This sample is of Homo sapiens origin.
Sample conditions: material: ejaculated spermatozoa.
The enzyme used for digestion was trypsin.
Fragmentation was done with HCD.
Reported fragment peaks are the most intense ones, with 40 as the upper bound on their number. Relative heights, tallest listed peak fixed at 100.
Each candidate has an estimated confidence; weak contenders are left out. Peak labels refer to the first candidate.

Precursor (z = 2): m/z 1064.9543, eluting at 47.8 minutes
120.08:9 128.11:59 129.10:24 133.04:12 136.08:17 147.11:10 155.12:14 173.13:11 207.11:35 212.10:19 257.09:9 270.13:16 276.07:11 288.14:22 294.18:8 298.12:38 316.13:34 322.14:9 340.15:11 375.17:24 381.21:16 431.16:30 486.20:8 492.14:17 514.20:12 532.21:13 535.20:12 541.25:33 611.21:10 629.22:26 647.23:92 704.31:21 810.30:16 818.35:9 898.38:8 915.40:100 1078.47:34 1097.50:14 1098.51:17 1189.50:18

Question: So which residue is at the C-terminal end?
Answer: It is lysine (K).

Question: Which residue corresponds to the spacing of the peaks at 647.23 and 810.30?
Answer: Peak-to-peak difference 163.07; matches tyrosine (Y), residue mass 163.06.

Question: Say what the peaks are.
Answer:
y1 +K: 147.11
y2 +F: 294.18
y3 +S: 381.21
y4 +C[Carbamidomethyl]: 541.25
y5 +Y: 704.31
y6 +N: 818.35
y7 +P: 915.40
y8 +Y: 1078.47
b2 +[Acetyl]-IC[Carbamidomethyl]: 316.13
b3 +D: 431.16
b4 +T: 532.21
b5 +D: 647.23
b6 +Y: 810.30
y1-18: 129.10
y7-17: 898.38
y9-17: 1189.50
b2-18: 298.12
b4-18: 514.20
b5-18: 629.22
a1: 128.11
a2: 288.14
int. PN: 212.10
int. C[Carbamidomethyl]D: 276.07
int. YPN: 375.17
int. C[Carbamidomethyl]DTD: 492.14
int. PNYC[Carbamidomethyl]: 535.20
immonium F: 120.08
immonium C(cam): 133.04
immonium Y: 136.08

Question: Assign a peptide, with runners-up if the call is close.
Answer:
* [Acetyl]-IC[Carbamidomethyl]DTDYIQYPNYC[Carbamidomethyl]SFK | 99%

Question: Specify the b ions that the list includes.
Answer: b2, b3, b4, b5 and b6.

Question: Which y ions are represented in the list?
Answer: y1, y2, y3, y4, y5, y6, y7 and y8.

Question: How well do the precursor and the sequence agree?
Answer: Theoretical m/z = 1064.9532, thus error = +1.1 ppm.